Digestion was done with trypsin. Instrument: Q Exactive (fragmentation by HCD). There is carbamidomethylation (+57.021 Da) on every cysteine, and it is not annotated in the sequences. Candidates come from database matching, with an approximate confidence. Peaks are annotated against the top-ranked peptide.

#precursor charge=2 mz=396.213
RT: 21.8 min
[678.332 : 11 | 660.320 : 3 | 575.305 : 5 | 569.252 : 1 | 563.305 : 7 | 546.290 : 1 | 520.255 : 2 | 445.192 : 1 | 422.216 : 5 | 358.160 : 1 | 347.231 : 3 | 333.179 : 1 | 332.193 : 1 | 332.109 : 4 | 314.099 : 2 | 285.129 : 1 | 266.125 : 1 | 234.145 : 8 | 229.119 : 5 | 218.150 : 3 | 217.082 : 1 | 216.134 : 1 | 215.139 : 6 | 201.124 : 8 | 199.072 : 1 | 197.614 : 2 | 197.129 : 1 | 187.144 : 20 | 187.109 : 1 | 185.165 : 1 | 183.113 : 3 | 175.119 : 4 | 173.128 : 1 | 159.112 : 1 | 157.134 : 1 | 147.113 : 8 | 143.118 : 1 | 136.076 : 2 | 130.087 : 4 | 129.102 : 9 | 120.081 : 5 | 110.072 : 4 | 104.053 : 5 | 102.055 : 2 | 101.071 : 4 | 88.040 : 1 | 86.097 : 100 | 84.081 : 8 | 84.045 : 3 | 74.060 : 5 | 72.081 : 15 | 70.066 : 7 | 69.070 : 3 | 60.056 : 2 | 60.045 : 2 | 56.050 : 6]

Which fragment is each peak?
147.113 y(1), 234.145 y(2), 347.231 y(3), 563.305 y(5), 678.332 y(6), 229.119 b(2), 445.192 b(4), 129.102 y(1)-H2O, 130.087 y(1)-NH3, 216.134 y(2)-H2O, 660.320 y(6)-H2O, 201.124 a(2), 199.072 int(DT-H2O), 217.082 int(DT), 314.099 int(DTD-H2O), 332.109 int(DTD), 60.045 imm S, 74.060 imm T, 84.081 imm K-NH3, 86.097 imm L/I, 88.040 imm D

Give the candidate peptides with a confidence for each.
IDTDLSK, 95%

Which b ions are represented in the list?
b2 and b4.

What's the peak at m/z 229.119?
Ion b(2) is the peak at m/z 229.119: the first 2 residues (ID), charge 1+.

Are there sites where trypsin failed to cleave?
Count: 0.